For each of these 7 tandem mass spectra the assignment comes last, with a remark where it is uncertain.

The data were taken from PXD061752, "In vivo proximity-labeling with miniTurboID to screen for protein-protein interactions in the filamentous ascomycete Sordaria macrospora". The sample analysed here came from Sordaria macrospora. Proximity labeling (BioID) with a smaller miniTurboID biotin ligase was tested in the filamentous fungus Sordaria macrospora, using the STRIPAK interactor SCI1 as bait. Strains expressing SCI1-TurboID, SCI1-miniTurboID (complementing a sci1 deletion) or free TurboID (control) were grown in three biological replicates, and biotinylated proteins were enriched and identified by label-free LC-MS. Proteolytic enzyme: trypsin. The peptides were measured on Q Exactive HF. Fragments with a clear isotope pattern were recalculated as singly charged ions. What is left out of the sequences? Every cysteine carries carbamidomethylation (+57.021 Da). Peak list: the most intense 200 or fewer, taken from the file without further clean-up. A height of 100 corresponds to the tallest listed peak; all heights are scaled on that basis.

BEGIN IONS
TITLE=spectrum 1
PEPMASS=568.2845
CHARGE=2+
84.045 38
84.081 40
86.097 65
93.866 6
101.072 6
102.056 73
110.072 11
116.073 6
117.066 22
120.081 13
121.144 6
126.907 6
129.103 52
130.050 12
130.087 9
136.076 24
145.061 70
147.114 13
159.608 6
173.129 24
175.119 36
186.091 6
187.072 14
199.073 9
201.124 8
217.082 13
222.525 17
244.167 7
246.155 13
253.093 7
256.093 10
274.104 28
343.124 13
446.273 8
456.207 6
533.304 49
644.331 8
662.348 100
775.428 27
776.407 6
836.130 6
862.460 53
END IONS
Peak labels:
175.119	y1 +R
246.155	y2 +A
446.273	y4 +TV
533.304	y5 +S
662.348	y6 +E
775.428	y7 +L
862.460	y8 +S
145.061	b2 +SG
274.104	b3 +E
644.331	y6-H2O
256.093	b3-H2O
343.124	b4-H2O
456.207	b5-H2O
117.066	a2
173.129	internal SL-CO
187.072	internal GE
199.073	internal ES-H2O
201.124	internal SL
217.082	internal ES
84.045	Imm-E-H2O
86.097	Imm-L/I
102.056	Imm-E
Proposed peptide: SGESLESTVAR (almost certain)

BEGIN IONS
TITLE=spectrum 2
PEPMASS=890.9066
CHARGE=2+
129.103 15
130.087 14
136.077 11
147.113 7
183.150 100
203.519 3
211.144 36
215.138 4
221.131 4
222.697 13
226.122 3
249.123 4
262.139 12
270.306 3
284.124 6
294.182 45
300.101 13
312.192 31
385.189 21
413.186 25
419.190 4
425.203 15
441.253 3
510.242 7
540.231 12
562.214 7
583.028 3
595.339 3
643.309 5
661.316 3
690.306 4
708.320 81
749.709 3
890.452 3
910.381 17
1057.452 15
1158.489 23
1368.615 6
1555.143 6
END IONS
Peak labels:
147.113	y1 +K
262.139	y2 +D
425.203	y3 +Y
540.231	y4 +D
708.320	y6 +PA
910.381	y8 +SD
1057.452	y9 +F
1158.489	y10 +T
300.101	b3 +[-17.0265]-QGM
413.186	b4 +L
510.242	b5 +P
129.103	y1-H2O
130.087	y1-NH3
690.306	y6-H2O
385.189	a4
183.150	internal LP-CO
211.144	internal LP
215.138	internal LT
221.131	internal TF-CO
249.123	internal TF
284.124	internal DPA
294.182	internal PLT-H2O
312.192	internal PLT
562.214	internal PADYD
661.316	internal PLTFSD
136.077	Imm-Y
Proposed peptide: [-17.0265]-QGMLPLTFSDPADYDK (almost certain)

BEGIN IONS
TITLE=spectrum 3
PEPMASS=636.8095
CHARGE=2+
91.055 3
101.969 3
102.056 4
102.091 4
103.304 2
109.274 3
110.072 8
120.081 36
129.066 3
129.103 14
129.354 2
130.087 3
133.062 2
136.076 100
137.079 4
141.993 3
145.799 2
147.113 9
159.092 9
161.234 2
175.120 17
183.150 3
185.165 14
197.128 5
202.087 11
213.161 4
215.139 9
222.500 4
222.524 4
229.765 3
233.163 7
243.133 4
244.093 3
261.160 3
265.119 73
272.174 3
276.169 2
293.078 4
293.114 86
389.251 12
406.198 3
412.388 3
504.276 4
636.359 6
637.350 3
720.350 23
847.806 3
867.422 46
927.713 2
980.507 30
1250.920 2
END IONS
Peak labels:
175.120	y1 +R
276.169	y2 +T
389.251	y3 +I
504.276	y4 +D
720.350	y6 +SE
867.422	y7 +F
980.507	y8 +I
293.114	b2 +YE
406.198	b3 +I
265.119	a2
197.128	internal IT-H2O
215.139	internal IT
233.163	internal IF-CO
243.133	internal EI
261.160	internal IF
102.056	Imm-E
120.081	Imm-F
136.076	Imm-Y
137.079	Imm-Y+i
Proposed peptide: YEIFSEDITR (almost certain)

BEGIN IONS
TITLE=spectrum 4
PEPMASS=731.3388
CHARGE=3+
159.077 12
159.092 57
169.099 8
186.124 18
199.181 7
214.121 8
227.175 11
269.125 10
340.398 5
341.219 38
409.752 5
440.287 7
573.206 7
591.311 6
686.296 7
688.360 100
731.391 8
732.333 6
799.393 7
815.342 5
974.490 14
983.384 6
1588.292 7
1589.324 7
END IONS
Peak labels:
591.311	y6
688.360	y7 +P
974.490	y10 +GTQ
159.077	b2 +GT
799.393	y8-NH3
573.206	b7-H2O
686.296	b8-H2O
815.342	b9-H2O
169.099	internal PA
159.092	Imm-W
Proposed peptide: GTGSCGAIEWAQGTQPAGSQTK (about even)

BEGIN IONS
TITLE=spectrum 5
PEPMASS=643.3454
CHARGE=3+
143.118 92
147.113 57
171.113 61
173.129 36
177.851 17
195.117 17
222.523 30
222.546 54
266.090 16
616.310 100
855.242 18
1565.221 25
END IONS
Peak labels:
147.113	y1 +K
616.310	y5
171.113	b2 +AV
143.118	a2
Proposed peptide: AVIGPGPPPGLENLPEGWK (about even)

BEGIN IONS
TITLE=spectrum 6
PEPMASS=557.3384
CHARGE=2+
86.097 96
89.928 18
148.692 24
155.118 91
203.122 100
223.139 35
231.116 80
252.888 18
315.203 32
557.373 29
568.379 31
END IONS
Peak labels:
568.379	y5
231.116	b2 +VM
203.122	a2
86.097	Imm-L/I
Proposed peptide: VMLTTPPVKK (about even)

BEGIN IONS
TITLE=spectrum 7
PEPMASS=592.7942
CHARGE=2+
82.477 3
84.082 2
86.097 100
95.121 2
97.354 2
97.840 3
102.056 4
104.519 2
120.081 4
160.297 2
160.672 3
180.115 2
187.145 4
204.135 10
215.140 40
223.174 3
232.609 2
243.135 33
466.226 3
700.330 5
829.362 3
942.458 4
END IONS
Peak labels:
204.135	y2 +GK
466.226	y4 +FD
700.330	y6 +SF
829.362	y7 +E
942.458	y8 +I
243.135	b2 +IE
215.140	a2
84.082	Imm-K-NH3
86.097	Imm-L/I
102.056	Imm-E
120.081	Imm-F
Proposed peptide: IEIESFFDGK (almost certain)